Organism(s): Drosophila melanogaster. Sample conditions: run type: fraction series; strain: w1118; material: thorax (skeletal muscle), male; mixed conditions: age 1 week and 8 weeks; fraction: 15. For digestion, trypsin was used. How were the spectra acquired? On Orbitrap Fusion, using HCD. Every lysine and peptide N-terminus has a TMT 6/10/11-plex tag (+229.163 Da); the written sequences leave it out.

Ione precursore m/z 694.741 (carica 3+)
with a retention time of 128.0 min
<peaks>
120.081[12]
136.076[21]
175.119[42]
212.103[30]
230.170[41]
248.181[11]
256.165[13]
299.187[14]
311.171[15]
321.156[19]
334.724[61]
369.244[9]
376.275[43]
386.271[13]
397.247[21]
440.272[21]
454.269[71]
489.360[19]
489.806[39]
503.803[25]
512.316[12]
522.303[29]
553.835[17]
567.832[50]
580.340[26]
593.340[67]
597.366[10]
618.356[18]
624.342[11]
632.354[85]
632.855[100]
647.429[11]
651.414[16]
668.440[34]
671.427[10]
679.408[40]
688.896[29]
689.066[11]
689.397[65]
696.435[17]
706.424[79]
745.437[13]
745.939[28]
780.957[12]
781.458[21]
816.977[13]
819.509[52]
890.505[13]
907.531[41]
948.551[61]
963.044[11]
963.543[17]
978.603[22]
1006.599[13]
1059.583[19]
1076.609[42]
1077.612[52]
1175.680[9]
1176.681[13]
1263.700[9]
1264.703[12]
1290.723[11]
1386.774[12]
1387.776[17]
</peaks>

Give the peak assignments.
y1 175.119
y4 522.303
y5 593.340
y6 706.424
y7 819.509
y8 948.551
y9 1076.609
y10 1175.680
y12 1386.774
b1 386.271
b3 597.366
b3++ 299.187
b4 696.435
b5++ 397.247
b6 907.531
b6++ 454.269
b7 1006.599
b7++ 503.803
b8++ 567.832
b9 1263.700
b9++ 632.354
b10++ 688.896
b11++ 745.437
b12++ 780.957
y2-NH3 321.156
y6-NH3 689.397
y9-NH3 1059.583
b3-NH3 580.340
b4-NH3 679.408
b6-NH3 890.505
a4 668.440
a7 978.603
p-NH3+++ 689.066
internal PN 212.103
internal LAA 256.165
internal PNV 311.171
imm. Y 136.076
tag ion 230.170
b9++ iso1 632.855
b12++ iso1 781.458
y9 iso1 1077.612
b9 iso1 1264.703
y12 iso1 1387.776

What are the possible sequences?
RPNVPNVQEILAALYR
Est. probability: 99%
Next best: -

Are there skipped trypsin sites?
No missed cleavages.

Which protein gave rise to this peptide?
RE08101p (Tm1, Q8IGY1), residues 267 to 282.

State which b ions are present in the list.
b1, b3, b4, b5, b6, b7, b8, b9, b10, b11 and b12.

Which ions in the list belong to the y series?
y1, y4, y5, y6, y7, y8, y9, y10 and y12.